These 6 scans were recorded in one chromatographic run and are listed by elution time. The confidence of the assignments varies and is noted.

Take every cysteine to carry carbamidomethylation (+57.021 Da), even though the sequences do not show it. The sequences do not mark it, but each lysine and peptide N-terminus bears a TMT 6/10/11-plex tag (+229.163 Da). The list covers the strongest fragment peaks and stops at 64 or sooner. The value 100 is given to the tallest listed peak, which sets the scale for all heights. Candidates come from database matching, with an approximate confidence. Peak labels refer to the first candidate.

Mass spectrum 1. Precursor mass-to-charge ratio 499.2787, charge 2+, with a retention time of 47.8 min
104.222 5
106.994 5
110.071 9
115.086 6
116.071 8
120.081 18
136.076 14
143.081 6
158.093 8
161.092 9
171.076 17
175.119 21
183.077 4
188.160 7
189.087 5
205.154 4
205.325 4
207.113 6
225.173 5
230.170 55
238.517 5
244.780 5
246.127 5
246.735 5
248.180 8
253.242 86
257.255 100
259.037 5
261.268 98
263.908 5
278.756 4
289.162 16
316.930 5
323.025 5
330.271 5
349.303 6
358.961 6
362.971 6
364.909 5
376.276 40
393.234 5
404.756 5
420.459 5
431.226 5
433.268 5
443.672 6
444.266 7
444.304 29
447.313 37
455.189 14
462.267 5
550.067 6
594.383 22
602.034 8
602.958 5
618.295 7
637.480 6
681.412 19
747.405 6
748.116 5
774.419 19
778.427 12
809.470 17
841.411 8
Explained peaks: no assignments
Likeliest peptide: unknown

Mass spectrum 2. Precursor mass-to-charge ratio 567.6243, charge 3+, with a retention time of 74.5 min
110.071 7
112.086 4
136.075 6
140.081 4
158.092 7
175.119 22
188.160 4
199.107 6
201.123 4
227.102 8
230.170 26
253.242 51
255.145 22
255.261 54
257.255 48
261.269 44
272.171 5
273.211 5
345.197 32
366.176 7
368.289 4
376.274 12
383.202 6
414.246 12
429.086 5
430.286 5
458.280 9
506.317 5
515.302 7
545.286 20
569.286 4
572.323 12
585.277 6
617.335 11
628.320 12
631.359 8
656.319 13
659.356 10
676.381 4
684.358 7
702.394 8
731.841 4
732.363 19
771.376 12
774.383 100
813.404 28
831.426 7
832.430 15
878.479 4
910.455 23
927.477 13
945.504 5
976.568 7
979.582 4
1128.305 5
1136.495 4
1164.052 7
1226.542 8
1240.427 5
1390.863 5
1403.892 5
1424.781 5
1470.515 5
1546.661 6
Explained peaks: 175.119 -> y1, 272.171 -> y2, 414.246 -> y4, 545.286 -> y5, 927.477 -> y8, 345.197 -> b1, 458.280 -> b2, 515.302 -> b3, 572.323 -> b4, 659.356 -> b5, 774.383 -> b6, 158.092 -> y1-NH3, 255.145 -> y2-NH3, 684.358 -> y6-NH3, 813.404 -> y7-NH3, 910.455 -> y8-NH3, 585.277 -> y11-NH3(2+), 430.286 -> a2, 631.359 -> a5, 199.107 -> internal-PE-CO, 227.102 -> internal-PE, 383.202 -> internal-PER, 656.319 -> internal-PERMAA, 112.086 -> Imm-R-NH3, 230.170 -> intact tag
Likeliest peptide: DIGGSDPERMAAPR (near certain)
Mods: only the fixed ones | Matched intensity: 49%

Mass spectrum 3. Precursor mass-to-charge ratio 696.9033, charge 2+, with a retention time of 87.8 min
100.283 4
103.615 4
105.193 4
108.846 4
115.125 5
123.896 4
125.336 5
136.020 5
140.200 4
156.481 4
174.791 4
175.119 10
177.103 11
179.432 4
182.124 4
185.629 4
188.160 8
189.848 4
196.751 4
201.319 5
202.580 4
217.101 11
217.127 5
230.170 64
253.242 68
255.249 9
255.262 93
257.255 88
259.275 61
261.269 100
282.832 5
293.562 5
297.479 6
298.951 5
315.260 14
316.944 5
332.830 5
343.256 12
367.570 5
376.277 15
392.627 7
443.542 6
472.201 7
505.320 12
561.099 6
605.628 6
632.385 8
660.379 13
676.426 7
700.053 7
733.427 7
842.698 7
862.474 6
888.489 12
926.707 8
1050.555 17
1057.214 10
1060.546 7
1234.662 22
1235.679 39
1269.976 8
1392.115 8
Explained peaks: 376.277 -> y1, 505.320 -> y2, 733.427 -> y4, 862.474 -> y5, 1050.555 -> y7, 343.256 -> b1, 660.379 -> b4, 888.489 -> b6, 315.260 -> a1, 632.385 -> a4, 230.170 -> intact tag
Likeliest peptide: ISTEVEEK (toss-up)

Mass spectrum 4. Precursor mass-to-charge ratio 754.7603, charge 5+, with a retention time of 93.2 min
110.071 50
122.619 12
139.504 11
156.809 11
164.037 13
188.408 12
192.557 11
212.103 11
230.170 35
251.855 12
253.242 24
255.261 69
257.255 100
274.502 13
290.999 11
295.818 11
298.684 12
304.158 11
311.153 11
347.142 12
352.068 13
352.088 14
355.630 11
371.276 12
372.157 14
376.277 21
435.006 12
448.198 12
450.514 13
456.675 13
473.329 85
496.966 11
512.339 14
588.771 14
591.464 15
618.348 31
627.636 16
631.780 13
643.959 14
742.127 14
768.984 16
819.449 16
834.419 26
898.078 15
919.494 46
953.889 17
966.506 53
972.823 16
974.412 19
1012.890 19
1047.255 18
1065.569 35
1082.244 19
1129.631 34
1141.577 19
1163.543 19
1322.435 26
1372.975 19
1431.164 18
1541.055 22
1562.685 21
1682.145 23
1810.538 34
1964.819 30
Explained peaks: no assignments
Likeliest peptide: unassigned

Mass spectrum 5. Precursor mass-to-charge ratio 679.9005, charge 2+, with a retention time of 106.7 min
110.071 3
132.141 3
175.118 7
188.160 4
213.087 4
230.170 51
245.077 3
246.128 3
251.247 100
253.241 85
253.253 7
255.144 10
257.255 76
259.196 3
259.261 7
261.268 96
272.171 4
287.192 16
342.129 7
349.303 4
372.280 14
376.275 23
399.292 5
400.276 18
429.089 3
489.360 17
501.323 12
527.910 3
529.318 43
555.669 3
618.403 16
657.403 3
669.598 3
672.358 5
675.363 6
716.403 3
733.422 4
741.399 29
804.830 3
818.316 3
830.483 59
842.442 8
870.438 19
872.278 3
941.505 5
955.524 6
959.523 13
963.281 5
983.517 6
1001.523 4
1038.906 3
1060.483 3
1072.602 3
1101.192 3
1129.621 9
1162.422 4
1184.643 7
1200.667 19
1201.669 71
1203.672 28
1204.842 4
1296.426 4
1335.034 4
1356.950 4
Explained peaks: 376.275 -> y1, 489.360 -> y2, 618.403 -> y3, 830.483 -> y5, 959.523 -> y6, 1072.602 -> y7, 287.192 -> b1, 400.276 -> b2, 529.318 -> b3, 741.399 -> b5, 870.438 -> b6, 983.517 -> b7, 716.403 -> y4-NH3, 941.505 -> y6-H2O, 259.196 -> a1, 372.280 -> a2, 501.323 -> a3, 842.442 -> a6, 955.524 -> a7, 342.129 -> internal-EPD, 230.170 -> intact tag
Likeliest peptide: GIEPDELK (very likely)
Mods: only the fixed ones | Matched intensity: 37%

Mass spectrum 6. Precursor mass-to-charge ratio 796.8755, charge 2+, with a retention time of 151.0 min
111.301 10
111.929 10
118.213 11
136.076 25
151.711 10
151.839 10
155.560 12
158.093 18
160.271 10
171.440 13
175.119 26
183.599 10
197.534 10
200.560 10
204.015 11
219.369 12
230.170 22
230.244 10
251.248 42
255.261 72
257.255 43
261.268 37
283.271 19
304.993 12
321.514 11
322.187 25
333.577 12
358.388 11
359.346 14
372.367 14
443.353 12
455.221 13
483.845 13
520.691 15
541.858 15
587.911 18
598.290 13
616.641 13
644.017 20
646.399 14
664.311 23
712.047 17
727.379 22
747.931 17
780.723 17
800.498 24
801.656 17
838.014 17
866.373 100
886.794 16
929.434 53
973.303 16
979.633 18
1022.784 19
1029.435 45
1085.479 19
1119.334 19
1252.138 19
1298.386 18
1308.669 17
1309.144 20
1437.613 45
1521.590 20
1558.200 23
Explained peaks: 175.119 -> y1, 322.187 -> y2, 727.379 -> y5, 929.434 -> y7, 664.311 -> b4, 866.373 -> b6, 1029.435 -> b7, 158.093 -> y1-NH3, 136.076 -> Imm-Y, 230.170 -> intact tag
Likeliest peptide: GDFDSDYLEFR (likely)

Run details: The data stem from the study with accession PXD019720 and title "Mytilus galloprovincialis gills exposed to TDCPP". Sample: Mytilus galloprovincialis. Peptides were generated by digestion with trypsin. The instrument used was LTQ Orbitrap Elite.